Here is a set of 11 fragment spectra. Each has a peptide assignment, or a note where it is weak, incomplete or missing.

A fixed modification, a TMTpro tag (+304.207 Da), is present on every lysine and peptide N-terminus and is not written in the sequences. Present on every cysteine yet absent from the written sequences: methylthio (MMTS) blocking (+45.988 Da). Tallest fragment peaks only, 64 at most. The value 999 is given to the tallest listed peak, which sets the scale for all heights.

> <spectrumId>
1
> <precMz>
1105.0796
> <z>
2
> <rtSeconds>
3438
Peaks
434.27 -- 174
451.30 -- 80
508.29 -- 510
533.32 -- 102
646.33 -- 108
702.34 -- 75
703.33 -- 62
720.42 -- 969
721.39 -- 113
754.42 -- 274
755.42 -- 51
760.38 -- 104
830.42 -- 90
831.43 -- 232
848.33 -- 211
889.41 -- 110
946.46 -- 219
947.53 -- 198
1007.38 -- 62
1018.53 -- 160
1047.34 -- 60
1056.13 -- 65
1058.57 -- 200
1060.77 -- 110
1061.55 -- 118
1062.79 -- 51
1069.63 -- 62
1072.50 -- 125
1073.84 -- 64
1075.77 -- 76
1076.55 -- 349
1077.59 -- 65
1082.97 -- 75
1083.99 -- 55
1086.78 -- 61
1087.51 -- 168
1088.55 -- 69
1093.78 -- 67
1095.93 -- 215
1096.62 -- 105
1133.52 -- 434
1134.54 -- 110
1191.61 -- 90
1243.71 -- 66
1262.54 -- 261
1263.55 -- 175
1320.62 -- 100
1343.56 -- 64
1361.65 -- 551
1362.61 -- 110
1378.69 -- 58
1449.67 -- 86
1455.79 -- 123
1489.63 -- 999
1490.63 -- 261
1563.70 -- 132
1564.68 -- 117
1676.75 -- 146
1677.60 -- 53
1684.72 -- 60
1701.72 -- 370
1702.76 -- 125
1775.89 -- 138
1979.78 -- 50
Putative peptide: EVLNEEDEVQPN(deam)GK
Confidence in the match: 99%
Explained intensity: 79%; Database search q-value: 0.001; Order taken from the database: P11-N12
Peak identities: b10 1489.63; y4 720.42; b9 1361.65; y2 508.29; b7 1133.52; b12 1701.72; y7 1076.55; b10 M+1 1490.63; b8 1262.54; y5-NH3 831.43; precursor-H2O(2+) 1095.93; y5 848.33; y7-H2O 1058.57; y6 947.53; b8 M+1 1263.55; b1 or y1-NH3 434.27; b6 1018.53; y12 1676.75; y13 1775.89; y11 1563.70; b12 M+1 1702.76; y11 M+1 1564.68; y4 M+1 721.39; b7 M+1 1134.54; b5 889.41; b9 M+1 1362.61; b3 646.33; b4 760.38; b2 533.32; y9 1320.62; y5-H2O 830.42; y8 1191.61; y10 1449.67; y1 451.30; y4-H2O 702.34; y7 M+1 1077.59; b9-H2O 1343.56; b12-NH3 1684.72; y12 M+1 1677.60

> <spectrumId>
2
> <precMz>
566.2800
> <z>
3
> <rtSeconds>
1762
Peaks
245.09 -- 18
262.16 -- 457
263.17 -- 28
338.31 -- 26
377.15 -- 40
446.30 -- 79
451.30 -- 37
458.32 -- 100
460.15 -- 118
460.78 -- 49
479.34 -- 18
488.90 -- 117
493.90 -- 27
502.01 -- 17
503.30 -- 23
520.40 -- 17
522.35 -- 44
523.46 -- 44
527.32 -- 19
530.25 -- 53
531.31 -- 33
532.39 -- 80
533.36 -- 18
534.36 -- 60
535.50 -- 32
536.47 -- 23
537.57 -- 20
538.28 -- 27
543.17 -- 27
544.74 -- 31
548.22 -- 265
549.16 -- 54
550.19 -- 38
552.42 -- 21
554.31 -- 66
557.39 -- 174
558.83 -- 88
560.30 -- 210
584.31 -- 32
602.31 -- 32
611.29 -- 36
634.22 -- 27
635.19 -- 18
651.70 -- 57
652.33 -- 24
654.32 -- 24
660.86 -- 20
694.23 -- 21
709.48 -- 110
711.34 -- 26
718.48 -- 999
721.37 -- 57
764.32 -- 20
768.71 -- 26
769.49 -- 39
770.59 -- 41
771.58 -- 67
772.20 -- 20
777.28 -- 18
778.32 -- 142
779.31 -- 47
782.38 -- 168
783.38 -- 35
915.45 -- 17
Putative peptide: SMTSAHGSASVN(deam)SR
Confidence in the match: 99%
Explained intensity: 61%; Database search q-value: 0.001; Order taken from the database: S1-S4, A9-S10, S13-R14
Peak identities: b12(2+) 718.48; y2 262.16; precursor-H2O(3+) 560.30; b5 782.38; y8 778.32; b6(2+) 460.15; b7(2+) 488.90; b12-H2O(2+) 709.48; y9(2+) or y4-H2O 458.32; b9-H2O(2+) 558.83; b8(2+) 532.39; y7 721.37; y8 M+1 779.31; y3 377.15; b10(2+) 611.29; b5 M+1 783.38; y10(2+) 493.90; b4 711.34; y9 915.45

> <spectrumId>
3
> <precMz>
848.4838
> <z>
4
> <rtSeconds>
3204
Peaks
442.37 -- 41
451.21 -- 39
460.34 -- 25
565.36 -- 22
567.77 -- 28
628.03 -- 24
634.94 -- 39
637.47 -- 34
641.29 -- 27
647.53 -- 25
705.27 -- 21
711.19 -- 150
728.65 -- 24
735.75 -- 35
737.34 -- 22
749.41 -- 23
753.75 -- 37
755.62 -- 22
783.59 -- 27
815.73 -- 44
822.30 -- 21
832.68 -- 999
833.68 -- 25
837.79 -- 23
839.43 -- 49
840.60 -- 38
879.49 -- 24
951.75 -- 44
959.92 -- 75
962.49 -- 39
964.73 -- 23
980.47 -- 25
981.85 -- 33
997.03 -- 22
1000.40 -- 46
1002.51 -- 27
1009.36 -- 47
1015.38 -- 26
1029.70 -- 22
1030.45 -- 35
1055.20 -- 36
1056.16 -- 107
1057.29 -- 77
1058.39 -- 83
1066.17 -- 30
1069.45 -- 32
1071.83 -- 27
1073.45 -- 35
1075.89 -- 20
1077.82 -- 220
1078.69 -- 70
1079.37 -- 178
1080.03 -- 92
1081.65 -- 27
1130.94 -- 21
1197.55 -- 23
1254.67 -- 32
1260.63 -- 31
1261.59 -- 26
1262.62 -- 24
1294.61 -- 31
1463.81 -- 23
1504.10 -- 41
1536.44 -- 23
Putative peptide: HSNLM(ox)LEDLDKSQEEIKK picked at isotope +1
Confidence in the match: 85%
Competing matches: H(ox)SNLMLEDLDKSQEEIKK picked at isotope +1 - 10%
The site of the modification is ambiguous.
Explained intensity: 7%; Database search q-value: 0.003; Order taken from the database: H1-D8, L9-K17
Peak identities (best match): y10(3+) 711.19; y1 451.21; b8 1260.63; b8 M+1 1261.59

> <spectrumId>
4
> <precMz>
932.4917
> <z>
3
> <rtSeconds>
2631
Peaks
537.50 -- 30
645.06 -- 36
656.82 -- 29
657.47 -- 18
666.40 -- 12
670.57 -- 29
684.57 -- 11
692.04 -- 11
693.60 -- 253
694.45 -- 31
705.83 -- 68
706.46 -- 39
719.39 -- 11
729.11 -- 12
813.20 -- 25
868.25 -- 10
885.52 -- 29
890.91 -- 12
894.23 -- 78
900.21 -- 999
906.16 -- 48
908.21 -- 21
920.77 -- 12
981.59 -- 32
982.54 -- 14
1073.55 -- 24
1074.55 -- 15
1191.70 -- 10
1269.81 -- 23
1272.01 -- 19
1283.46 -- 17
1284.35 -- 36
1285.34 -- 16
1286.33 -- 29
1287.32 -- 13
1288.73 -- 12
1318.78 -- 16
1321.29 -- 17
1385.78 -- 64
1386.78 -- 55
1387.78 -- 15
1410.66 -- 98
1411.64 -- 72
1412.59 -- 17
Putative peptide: REEERS(ph)PAAPPPLPTTSSGK
Confidence in the match: 85%
Explained intensity: 73%; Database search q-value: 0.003; Order taken from the database: R1-S6, P7-A8, P11-L13, P14-K20
Peak identities: precursor-H3PO4(3+) 900.21; y11(2+) 693.60; b9 1410.66; b9 M+1 1411.64; y11 1385.78; y11 M+1 1386.78; y10(2+) 645.06; y7 981.59; b6-H3PO4(2+) 537.50; b8(2+) 670.57; b9-H3PO4(2+) 656.82; y14(2+) 813.20; b6-H3PO4 1073.55; b6-H3PO4 M+1 1074.55; y7 M+1 982.54

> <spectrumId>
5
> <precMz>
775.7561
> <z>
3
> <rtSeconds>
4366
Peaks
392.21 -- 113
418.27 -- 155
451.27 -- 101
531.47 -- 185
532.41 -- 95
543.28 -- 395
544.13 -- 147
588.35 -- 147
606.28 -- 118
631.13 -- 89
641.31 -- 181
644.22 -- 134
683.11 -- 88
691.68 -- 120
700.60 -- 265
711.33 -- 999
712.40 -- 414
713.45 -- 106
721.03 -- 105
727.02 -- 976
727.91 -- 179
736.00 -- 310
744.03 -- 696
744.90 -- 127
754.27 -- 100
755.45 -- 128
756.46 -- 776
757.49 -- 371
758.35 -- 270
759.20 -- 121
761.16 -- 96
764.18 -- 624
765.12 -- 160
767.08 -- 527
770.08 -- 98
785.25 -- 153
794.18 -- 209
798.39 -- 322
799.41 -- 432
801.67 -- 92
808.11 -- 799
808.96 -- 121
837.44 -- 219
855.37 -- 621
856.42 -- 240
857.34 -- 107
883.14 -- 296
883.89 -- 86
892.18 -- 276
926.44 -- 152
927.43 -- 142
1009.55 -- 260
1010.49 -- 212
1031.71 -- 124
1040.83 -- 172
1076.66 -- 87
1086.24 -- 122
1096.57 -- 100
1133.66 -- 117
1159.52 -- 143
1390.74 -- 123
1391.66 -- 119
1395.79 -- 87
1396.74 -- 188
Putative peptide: LLGPAPGVSW(ox)TAGSPAPAEAR
Confidence in the match: 65%
Competing matches: LLGPAP(ox)GVSWTAGSPAPAEAR - 5%
The site of the modification is ambiguous.
Peak identities (best match): y7 711.33; b12-H2O(2+) 727.02; b14(2+) 808.11; b5 756.46; b13(2+) 764.18; y9 855.37; y7 M+1 712.40; y5 543.28; b5 M+1 757.49; y8 798.39; b12(2+) 736.00; b16-H2O(2+) 883.14; b16(2+) 892.18; b11(2+) 700.60; b8 1009.55; y9-H2O 837.44; b8 M+1 1010.49; b2 531.47; b19(2+) 1040.83; b1 418.27; y16(2+) 785.25; y10 926.44; y5 M+1 544.13; b3 588.35; b13-H2O(2+) 755.45; b19-H2O(2+) 1031.71; b9 1096.57

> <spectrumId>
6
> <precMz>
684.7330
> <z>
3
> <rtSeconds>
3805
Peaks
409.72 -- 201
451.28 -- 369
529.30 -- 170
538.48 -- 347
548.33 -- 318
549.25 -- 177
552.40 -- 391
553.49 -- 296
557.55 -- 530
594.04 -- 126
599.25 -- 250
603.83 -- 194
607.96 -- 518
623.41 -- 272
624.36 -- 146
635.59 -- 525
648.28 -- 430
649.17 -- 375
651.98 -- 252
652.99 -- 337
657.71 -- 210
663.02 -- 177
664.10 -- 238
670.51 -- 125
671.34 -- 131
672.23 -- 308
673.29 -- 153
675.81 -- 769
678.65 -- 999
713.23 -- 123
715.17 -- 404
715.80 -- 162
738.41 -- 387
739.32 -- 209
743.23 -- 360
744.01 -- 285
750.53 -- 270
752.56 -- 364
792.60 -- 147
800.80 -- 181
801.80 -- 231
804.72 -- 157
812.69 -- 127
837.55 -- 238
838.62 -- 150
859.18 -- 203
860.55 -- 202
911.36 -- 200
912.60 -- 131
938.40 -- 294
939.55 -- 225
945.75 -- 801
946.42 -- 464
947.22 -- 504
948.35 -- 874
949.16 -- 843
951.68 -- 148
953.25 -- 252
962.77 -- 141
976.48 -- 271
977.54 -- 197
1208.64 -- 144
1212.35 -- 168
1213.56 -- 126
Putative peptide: SAGLLMVHTVDATK picked at isotope +1
Confidence in the match: 99%
Explained intensity: 34%; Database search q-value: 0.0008; Order taken from the database: S1-V7
Peak identities: precursor-H2O(3+) 678.65; b8(2+) 557.55; b9(2+) 607.96; b11(2+) 715.17; y2 552.40; y4 738.41; y1 451.28; y7(2+) 538.48; y6 938.40; y3 623.41; b7 976.48; b12(2+) 750.53; y5 837.55; y6 M+1 939.55; b10(2+) 657.71; y4 M+1 739.32; b7 M+1 977.54; b13(2+) 800.80; y5 M+1 838.62; y3 M+1 624.36

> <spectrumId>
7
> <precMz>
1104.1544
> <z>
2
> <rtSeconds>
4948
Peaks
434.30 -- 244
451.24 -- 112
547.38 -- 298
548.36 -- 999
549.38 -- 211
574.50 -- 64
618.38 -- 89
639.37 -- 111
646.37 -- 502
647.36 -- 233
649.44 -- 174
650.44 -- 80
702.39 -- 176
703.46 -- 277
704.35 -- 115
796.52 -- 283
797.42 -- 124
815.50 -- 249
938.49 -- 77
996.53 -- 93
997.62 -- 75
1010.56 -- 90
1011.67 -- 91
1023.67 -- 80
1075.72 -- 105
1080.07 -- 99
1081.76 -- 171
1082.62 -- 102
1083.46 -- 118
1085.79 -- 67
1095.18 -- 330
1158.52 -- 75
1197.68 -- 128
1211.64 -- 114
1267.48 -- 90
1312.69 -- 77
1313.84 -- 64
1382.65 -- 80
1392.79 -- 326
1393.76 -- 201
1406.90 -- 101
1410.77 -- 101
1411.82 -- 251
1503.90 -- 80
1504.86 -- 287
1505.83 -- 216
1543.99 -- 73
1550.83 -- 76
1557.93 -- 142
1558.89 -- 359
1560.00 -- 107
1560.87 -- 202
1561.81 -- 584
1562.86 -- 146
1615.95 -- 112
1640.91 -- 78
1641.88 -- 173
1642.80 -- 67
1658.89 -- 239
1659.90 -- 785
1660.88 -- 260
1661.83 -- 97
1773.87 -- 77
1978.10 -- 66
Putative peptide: ELVGPPLAETVFTPK picked at isotope +1
Confidence in the match: 99%
Explained intensity: 60%; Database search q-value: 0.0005; Order taken from the database: P6-L7, T10-V11
Peak identities: y2 548.36; y13 1659.90; b3 646.37; b11-H2O 1392.79; b2 547.38; y4 796.52; b4 703.46; y13 M+1 1660.88; b1 434.30; b13 1658.89; b3 M+1 647.36; y2 M+1 549.38; y12 1560.87; b11-H2O M+1 1393.76; y3 649.44; y13-H2O or b13-NH3 1641.88; b8 1081.76; b12 1557.93; y4 M+1 797.42; b4 M+1 704.35; y1 451.24; b8 M+1 1082.62; b11 1410.77; y10 1406.90; y6 996.53; b7 1010.56; a3 618.38; y3 M+1 650.44; y11 1503.90; b13-H2O 1640.91; y6 M+1 997.62; y12-NH3 1543.99

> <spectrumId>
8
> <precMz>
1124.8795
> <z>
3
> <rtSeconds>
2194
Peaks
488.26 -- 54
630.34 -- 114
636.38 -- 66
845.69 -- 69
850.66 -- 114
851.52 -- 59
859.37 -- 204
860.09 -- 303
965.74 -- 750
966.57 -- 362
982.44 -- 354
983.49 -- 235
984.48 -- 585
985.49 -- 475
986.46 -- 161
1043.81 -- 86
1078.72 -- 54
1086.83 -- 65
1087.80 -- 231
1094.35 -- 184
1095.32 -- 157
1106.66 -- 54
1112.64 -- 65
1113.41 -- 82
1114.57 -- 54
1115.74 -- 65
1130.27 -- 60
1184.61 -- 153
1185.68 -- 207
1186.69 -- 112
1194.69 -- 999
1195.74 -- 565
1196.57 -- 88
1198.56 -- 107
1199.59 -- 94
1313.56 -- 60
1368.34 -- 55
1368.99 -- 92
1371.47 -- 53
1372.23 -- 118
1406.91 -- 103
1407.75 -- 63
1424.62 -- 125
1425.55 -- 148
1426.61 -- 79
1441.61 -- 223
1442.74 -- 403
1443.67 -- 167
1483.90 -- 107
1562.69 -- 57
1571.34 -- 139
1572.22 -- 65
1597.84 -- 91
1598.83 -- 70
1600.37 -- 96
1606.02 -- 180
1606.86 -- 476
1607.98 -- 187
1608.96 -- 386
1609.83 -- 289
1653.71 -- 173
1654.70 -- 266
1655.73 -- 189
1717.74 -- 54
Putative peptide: TTESGSDSESKPDQEAEPQEAAGAQGR picked at isotope +2
Confidence in the match: 85%
Competing matches: TTESGSDSESKPDQ(deam)EAEPQEAAGAQGR picked at isotope +1 - 10%
The extra dalton could be deamidation or an isotope peak.
Explained intensity: 34%; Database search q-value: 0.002; Order taken from the database: T1-E3, S4-D7, S8-E9, P12-D13, P18-E20, G23-R27
Peak identities (best match): b13(2+) 965.74; y10 984.48; b7 982.44; b7 M+1 983.49; y14 1441.61; b11(2+) 859.37; b15(2+) 1094.35; y16 1653.71; y12 1184.61; y14-NH3 or y25-NH3(2+) 1424.62; y7 630.34; b9 1198.56; b21(2+) 1406.91; b9 M+1 1199.59; y17(2+) 1043.81; y11 1113.41; b3 636.38; y18(2+) 1086.83; y13 1313.56; y24(2+) 1368.34; b11 1717.74; y5 488.26; y11 M+1 1114.57; b20(2+) 1371.47

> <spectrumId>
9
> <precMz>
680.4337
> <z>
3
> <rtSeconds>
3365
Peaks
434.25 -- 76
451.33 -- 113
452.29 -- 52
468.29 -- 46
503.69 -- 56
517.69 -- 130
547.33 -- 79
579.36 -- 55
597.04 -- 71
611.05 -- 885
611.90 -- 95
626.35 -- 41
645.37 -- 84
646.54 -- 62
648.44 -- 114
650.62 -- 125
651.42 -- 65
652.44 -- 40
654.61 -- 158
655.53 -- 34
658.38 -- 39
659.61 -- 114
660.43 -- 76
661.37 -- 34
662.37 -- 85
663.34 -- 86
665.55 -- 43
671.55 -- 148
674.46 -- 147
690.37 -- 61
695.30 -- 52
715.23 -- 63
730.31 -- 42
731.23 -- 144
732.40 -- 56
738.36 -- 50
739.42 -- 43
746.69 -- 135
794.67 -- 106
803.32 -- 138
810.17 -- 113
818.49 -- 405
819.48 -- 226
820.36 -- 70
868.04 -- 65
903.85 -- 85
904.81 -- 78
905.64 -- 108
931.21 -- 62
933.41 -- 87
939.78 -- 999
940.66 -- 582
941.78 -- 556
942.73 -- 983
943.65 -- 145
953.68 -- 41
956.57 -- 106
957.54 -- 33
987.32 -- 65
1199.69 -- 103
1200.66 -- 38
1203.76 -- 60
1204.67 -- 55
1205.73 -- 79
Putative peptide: EILAGKPAAQK picked at isotope +1
Confidence in the match: 99%
Explained intensity: 29%; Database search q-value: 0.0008; Order taken from the database: L3-A4, G5-K6
Peak identities: b6(2+) 611.05; y5 818.49; y5 M+1 819.48; y7(2+) 654.61; precursor-H2O(3+) 674.46; y10(2+) 803.32; y9(2+) 746.69; b7-H2O(2+) or y3 650.62; b7(2+) 659.61; y1 451.33; b10(2+) 794.67; b2 547.33; y2 579.36

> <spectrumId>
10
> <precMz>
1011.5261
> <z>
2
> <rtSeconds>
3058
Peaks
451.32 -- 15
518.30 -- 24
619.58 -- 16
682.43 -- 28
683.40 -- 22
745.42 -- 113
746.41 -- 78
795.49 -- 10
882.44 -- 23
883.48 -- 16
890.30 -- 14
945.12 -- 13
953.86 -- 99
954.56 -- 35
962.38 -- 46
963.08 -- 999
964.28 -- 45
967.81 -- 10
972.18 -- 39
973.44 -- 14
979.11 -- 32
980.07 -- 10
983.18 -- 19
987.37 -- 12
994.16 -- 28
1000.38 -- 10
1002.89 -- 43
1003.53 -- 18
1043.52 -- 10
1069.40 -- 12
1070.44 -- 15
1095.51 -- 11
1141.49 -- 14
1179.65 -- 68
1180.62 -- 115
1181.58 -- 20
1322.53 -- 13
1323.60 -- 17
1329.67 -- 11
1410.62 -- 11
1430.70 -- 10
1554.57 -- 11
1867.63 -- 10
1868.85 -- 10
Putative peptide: GGVTGS(ph)PEASISGSK
Confidence in the match: 95%
Explained intensity: 14%; Order taken from the database: G1-V3, T4-S6, P7-A9, S12-S14
Peak identities: b6-H3PO4 745.42; y9 1179.65; y4 682.43; b3 518.30; y6 882.44; y6 M+1 883.48; y1 451.32; b12-H3PO4 1329.67; y5 795.49

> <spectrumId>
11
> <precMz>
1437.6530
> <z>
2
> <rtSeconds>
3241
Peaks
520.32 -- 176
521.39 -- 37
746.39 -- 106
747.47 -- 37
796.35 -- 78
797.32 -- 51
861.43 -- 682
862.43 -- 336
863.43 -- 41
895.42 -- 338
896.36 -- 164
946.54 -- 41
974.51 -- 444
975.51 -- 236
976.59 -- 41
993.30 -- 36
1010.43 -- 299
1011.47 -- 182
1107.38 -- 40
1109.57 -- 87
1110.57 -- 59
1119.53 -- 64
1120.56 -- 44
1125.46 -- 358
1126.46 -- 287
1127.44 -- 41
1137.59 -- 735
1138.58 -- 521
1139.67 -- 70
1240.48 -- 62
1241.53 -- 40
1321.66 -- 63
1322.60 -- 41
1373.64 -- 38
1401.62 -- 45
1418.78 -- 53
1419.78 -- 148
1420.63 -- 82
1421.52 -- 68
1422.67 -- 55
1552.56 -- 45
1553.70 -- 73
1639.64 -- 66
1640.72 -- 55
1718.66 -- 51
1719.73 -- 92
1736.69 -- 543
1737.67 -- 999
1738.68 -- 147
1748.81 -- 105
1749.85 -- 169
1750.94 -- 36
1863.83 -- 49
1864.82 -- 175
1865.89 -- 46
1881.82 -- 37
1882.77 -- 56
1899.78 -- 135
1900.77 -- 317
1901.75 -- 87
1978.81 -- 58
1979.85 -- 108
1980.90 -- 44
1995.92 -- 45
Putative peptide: TNPEDIYPSNPTDDDVSSGSSSER picked at isotope +1
Confidence in the match: 99%
Explained intensity: 70%; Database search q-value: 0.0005; Order taken from the database: T1-N2, P3-E4, N10-T12, S17-R24
Peak identities: b7 1137.59; b5 861.43; y17 1736.69; b7 M+1 1138.58; b6 974.51; y11 1125.46; y9 895.42; b5 M+1 862.43; y10 1010.43; y11 M+1 1126.46; b6 M+1 975.51; y10 M+1 1011.47; b2 520.32; y9 M+1 896.36; y18 1899.78; b4 746.39; b13 1748.81; y17-NH3 1719.73; a7 1109.57; y8 796.35; y16 1639.64; b7-H2O 1119.53; b9 1321.66; y12 1240.48; b15 1978.81; y18-NH3 1882.77; y16 M+1 1640.72; b10-NH3 1418.78; y17-H2O 1718.66; y8 M+1 797.32; b14 1863.83; y15 1552.56; y19-NH3 1995.92; b9 M+1 1322.60; a6 946.54; y12 M+1 1241.53; y11-H2O 1107.38; y18-H2O 1881.82; b2 M+1 521.39; b4 M+1 747.47

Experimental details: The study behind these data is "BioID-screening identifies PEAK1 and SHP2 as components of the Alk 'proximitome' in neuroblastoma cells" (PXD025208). Species sampled: Homo sapiens. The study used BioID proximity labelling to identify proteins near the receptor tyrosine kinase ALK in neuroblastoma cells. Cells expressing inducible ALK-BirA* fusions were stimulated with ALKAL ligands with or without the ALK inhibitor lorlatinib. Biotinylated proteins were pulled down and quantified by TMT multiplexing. Conditions of this sample: strain: neuroblastoma cell line expressing inducible ALK-BirA*; material: cells; extract: streptavidin pull-down of biotinylated proteins. Proteolysis: trypsin. The instrument was Orbitrap Fusion Lumos, and the fragmentation method was CID. Fragment m/z values are accurate only to about 0.5.